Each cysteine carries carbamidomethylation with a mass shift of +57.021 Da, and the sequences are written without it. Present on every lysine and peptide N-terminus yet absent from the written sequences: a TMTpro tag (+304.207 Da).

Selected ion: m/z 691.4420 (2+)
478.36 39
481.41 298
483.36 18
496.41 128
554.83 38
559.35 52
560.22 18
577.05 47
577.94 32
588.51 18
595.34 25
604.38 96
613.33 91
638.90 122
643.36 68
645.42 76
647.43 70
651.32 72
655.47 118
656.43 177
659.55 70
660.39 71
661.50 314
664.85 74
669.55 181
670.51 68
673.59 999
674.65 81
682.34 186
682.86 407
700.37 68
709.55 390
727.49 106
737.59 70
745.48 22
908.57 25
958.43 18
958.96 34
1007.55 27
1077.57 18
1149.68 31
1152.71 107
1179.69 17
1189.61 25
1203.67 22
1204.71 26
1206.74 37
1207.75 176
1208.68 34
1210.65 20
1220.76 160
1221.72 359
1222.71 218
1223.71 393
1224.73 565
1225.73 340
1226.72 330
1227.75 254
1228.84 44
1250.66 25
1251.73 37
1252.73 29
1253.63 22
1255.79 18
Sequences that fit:
1. KGNVTVR 0.90
Theoretical neutral mass: 1380.8698 Da
Intensity explained: 16%
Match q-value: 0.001
Protein match: Serine protease (KY5_5125, A0A291QFA6)
Protein positions: 245-251
Organism: Streptomyces formicae
Measured neutral mass: 1380.869 Da
Stretches of unproven order: G2-N3, T5-V6
Matched peaks:
478.36 39 n/a
481.41 298 n/a
483.36 18 n/a
496.41 128 n/a
554.83 38 n/a
559.35 52 n/a
560.22 18 n/a
577.05 47 n/a
577.94 32 n/a
588.51 18 n/a
595.34 25 n/a
604.38 96 b6++
613.33 91 n/a
638.90 122 n/a
643.36 68 n/a
645.42 76 y6+
647.43 70 n/a
651.32 72 n/a
655.47 118 n/a
656.43 177 n/a
659.55 70 n/a
660.39 71 n/a
661.50 314 n/a
664.85 74 n/a
669.55 181 n/a
670.51 68 n/a
673.59 999 n/a
674.65 81 n/a
682.34 186 n/a
682.86 407 p-H2O++
700.37 68 n/a
709.55 390 a1+
727.49 106 n/a
737.59 70 b1+
745.48 22 n/a
908.57 25 b3+
958.43 18 n/a
958.96 34 n/a
1007.55 27 b4+
1077.57 18 n/a
1149.68 31 n/a
1152.71 107 n/a
1179.69 17 n/a
1189.61 25 b6-H2O+
1203.67 22 n/a
1204.71 26 n/a
1206.74 37 n/a
1207.75 176 b6+
1208.68 34 b6+ iso1
1210.65 20 n/a
1220.76 160 n/a
1221.72 359 n/a
1222.71 218 n/a
1223.71 393 n/a
1224.73 565 n/a
1225.73 340 n/a
1226.72 330 n/a
1227.75 254 n/a
1228.84 44 n/a
1250.66 25 n/a
1251.73 37 n/a
1252.73 29 n/a
1253.63 22 n/a
1255.79 18 n/a

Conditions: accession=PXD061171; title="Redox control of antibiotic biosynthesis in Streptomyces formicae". organism=Streptomyces formicae. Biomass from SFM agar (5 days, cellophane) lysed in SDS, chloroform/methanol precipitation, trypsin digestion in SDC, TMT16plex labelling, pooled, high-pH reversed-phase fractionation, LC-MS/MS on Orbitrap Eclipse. Sample details: material: whole-cell biomass; medium: SFM agar; time: 5 days growth. Digestion of the proteins employed trypsin. The measurements used Orbitrap Eclipse as the mass spectrometer and CID for fragmentation. Fragment tolerance: 0.5 m/z.